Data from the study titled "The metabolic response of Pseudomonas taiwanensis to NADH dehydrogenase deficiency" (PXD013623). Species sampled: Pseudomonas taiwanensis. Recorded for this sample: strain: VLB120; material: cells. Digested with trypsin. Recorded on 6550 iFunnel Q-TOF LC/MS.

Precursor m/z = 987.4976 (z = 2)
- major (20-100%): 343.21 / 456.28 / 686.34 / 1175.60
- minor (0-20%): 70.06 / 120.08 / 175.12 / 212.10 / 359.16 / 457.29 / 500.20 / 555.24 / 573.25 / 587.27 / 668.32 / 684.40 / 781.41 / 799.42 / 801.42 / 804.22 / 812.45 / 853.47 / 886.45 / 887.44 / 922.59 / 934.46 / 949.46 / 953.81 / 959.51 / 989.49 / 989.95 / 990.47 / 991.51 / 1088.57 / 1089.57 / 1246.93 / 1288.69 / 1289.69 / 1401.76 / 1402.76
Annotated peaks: 70.06 (imm. P) | 120.08 (imm. F) | 175.12 (y1) | 212.10 (b3-H2O) | 343.21 (y3) | 359.16 (b4) | 555.24 (b6-H2O) | 573.25 (b6) | 668.32 (b7-H2O) | 684.40 (y6) | 686.34 (b7) | 781.41 (b8-H2O) | 799.42 (b8) | 812.45 (y7) | 886.45 (b9) | 959.51 (y8) | 1088.57 (y9) | 1089.57 (y9 M+1) | 1175.60 (y10) | 1288.69 (y11) | 1289.69 (y11 M+1) | 1401.76 (y12) | 1402.76 (y12 M+1)
Assignment: GTAEDVLLSEFQDLLPAR
Match confidence: very likely, 90%
Chemical formula: C87H140N22O30
Theoretical neutral mass: 1973.0106 Da
Matched intensity: 73%
Cleavages seen: 10 of 17
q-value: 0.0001
Taxon: Pseudomonas taiwanensis